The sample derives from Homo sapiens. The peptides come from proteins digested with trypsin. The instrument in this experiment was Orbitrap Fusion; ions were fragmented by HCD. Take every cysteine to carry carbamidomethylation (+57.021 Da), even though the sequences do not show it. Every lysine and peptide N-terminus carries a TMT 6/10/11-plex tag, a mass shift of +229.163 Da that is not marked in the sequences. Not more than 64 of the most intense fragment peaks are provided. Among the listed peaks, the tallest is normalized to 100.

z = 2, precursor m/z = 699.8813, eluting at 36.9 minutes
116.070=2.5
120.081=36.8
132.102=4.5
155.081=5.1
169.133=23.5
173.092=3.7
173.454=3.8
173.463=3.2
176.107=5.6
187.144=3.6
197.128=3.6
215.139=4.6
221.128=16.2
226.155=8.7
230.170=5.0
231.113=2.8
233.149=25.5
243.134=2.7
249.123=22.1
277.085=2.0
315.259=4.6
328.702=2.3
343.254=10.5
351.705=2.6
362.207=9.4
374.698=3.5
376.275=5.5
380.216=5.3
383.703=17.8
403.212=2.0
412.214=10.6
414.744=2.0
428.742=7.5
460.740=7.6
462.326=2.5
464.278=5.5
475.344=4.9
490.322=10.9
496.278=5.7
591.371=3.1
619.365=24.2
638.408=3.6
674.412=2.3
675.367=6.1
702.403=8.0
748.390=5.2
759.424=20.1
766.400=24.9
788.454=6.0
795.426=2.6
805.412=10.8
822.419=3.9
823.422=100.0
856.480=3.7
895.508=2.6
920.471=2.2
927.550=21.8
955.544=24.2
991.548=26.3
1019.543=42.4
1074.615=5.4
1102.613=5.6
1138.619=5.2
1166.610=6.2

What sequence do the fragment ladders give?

With a charge of 2+, the precursor at m/z 699.8813 amounts to 1397.748 Da as a neutral molecule.

y ladder, read from the C-terminal end, beginning with water plus a proton (19.018):
y1 132.102: +113.084 = L/I
y2 233.149: +101.047 = T
y3 380.216: +147.067 = F
The last y ion falls 1018.54 short of MH+, which corresponds to a gap, not read here

We read the b series from the N-terminus, starting from a proton (1.007):
b1 343.254: +342.247 = L/I with the terminal +229.16
b2 490.322: +147.068 = F
b3 619.365: +129.043 = E
b4 766.400: +147.035 = M(+15.99)
b5 823.422: +57.022 = G
b6 920.471: +97.049 = P
b7 1019.543: +99.072 = V
b8 1166.610: +147.067 = F
Step from the final b ion to the whole peptide (MH+ - H2O): 214.13 = a gap that could be L/I + T

Peptide matched to the spectrum: IFEM[Oxidation]GPVFTL, computed mass 1397.747 Da. The steps do not tell L from I, so the letters chosen there are not shown by the ladders.

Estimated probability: 0.99
Fragment ions: 120.081 imm(F) | 132.102 y_1 | 155.081 int(GP) | 169.133 int(PV-CO) | 197.128 int(PV) | 215.139 y_2-H2O | 221.128 int(FT-CO) | 230.170 whole tag | 231.113 int(FT-H2O) | 233.149 y_2 | 249.123 int(FT) | 277.085 int(EM[Oxidation]) | 315.259 a_1 | 343.254 b_1 | 362.207 y_3-H2O | 380.216 y_3 | 462.326 a_2 | 490.322 b_2 | 591.371 a_3 | 619.365 b_3 | 702.403 b_4-CH4SO | 748.390 b_4-H2O | 759.424 b_5-CH4SO | 766.400 b_4 | 795.426 a_5 | 805.412 b_5-H2O | 823.422 b_5 | 856.480 b_6-CH4SO | 920.471 b_6 | 955.544 b_7-CH4SO | 991.548 a_7 | 1019.543 b_7 | 1102.613 b_8-CH4SO | 1138.619 a_8 | 1166.610 b_8